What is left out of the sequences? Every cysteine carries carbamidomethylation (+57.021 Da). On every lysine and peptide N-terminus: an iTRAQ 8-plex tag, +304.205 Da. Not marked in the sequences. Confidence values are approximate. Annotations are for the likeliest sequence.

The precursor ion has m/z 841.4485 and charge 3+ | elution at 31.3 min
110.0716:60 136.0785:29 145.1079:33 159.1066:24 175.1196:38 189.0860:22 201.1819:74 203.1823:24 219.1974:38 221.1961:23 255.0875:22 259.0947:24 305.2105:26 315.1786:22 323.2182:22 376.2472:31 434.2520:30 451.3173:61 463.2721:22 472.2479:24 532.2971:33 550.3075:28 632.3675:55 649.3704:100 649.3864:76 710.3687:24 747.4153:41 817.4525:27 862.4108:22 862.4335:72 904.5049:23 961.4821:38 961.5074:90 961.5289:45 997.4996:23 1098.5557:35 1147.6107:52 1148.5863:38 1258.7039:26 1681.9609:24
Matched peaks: 175.1196 = y1; 376.2472 = b1; 472.2479 = y9-H2O²⁺; 532.2971 = b3-H2O; 550.3075 = b3; 632.3675 = y6; 649.3864 = b4; 862.4335 = y8; 904.5049 = b7; 961.5074 = y9; 961.5289 = b8; 1147.6107 = y11; 1258.7039 = b11-H2O
Assignment: ASSVPASGLTTVSVVN(deam)DSSLGIR (0.90)
Modified residues: deamidation on N16; Elemental formula: C100[13C]7H184N29[15N]O39; Error: -12.1 ppm; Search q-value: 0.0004; Observed mass: 2521.324 Da

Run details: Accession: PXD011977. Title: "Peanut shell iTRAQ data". The sample material stems from Arachis hypogaea. Recorded for this sample: run type: fraction series; material: shell; extract: high-pH reversed-phase peptide fraction; itraq channels: mixed treatment conditions. Proteins were proteolysed with trypsin. Acquired on TripleTOF 5600.